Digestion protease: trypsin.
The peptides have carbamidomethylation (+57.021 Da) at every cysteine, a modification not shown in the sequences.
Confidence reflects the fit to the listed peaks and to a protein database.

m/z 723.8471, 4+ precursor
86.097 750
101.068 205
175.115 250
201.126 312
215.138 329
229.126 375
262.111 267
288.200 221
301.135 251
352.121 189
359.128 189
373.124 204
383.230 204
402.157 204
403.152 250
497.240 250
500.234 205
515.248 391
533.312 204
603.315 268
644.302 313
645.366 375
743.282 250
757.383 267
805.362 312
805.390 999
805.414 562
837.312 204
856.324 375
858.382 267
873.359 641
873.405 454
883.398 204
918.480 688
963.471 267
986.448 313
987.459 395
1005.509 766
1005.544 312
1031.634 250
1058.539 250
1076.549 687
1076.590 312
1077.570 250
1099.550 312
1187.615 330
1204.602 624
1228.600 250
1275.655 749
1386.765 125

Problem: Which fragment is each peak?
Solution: 288.200 y2, 645.366 y5, 805.390 y6, 918.480 y7, 1005.509 y8, 1076.549 y9, 1204.602 y10, 1275.655 y11, 215.138 b2, 515.248 b5, 644.302 b6, 873.359 b8, 986.448 b9, 1099.550 b10, 1228.600 b11, 1058.539 y9-H2O, 497.240 b5-H2O, 856.324 b8-NH3, 201.126 internal-SL, 86.097 imm. L/I

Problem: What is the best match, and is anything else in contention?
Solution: ITDNAENDILECTQAQASLCEEVIR
Estimated probability: 0.99